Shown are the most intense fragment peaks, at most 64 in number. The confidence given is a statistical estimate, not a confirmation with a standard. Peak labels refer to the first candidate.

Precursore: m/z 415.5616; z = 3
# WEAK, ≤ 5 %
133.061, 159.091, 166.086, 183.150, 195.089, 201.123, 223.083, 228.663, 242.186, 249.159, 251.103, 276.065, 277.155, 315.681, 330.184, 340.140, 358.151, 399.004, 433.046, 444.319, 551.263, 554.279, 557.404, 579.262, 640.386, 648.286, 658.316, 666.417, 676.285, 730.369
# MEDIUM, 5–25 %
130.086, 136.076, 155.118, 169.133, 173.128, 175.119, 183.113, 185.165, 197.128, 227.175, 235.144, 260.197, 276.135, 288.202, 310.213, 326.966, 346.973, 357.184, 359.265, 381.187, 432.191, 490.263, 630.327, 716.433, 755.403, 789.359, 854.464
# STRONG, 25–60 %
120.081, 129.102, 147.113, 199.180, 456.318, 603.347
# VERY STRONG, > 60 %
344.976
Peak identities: F immonium (120.081), y1-H2O (129.102), y1-NH3 (130.086), y1 (147.113), y4++ (228.663), y2-H2O (242.186), y2 (260.197), internal IPV (310.213), y3 (359.265), b4 (432.191), y4 (456.318), a5 (551.263), b5 (579.262), y6 (666.417), b7 (789.359)
Likeliest peptide: MKGDFN(-17.03)IPVIK (75%)
Observed mass: 1243.663 Da

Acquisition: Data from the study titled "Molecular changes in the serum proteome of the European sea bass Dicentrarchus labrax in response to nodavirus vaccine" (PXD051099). The specimen is from Dicentrarchus labrax. Sample conditions: material: blood serum. Digestion protease: trypsin. The measurements were made on Orbitrap Exploris 480.